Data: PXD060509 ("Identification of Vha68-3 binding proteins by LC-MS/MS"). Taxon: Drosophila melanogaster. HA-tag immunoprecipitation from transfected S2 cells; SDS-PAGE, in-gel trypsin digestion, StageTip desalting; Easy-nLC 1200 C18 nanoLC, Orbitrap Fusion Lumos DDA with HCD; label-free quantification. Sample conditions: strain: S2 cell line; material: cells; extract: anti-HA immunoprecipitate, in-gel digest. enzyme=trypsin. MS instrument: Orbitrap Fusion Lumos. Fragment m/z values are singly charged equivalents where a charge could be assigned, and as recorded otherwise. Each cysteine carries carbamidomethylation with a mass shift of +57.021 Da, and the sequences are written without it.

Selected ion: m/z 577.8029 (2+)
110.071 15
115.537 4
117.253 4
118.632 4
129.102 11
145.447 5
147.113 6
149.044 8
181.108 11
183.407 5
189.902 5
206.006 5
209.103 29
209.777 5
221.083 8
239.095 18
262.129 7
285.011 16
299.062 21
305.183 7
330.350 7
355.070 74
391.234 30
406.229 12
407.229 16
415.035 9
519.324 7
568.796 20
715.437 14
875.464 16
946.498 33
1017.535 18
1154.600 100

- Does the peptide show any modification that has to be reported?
  No reportable modification.

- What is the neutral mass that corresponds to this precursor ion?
  First m/z − 1.00728, then × 2: 1153.591 Da.

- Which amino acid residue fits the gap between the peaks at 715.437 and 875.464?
  The gap amounts to 160.027; the matching residue is cysteine (C) with carbamidomethylation at residue mass 160.031.

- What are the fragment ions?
    110.071 immonium H
  129.102 y1-H2O
  147.113 y1
  181.108 a2
  209.103 b2
  262.129 b3-H2O
  305.183 y3
  406.229 y4
  568.796 precursor-H2O++
  715.437 y7
  875.464 y8
  946.498 y9
  1017.535 y10
  1154.600 precursor

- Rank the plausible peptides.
  HAACPVLTGTK
ID confidence: almost certain, 99%

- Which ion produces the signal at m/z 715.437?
  The peak at m/z 715.437 comes from y7, that is, the last 7 residues (PVLTGTK), charge 1+.

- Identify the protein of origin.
  procollagen-proline 4-dioxygenase (PH4alphaEFB, Q9VA69), residues 511 to 521.

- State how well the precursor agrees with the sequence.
  Referenced to the computed m/z of 577.8030, the error is -0.1 ppm.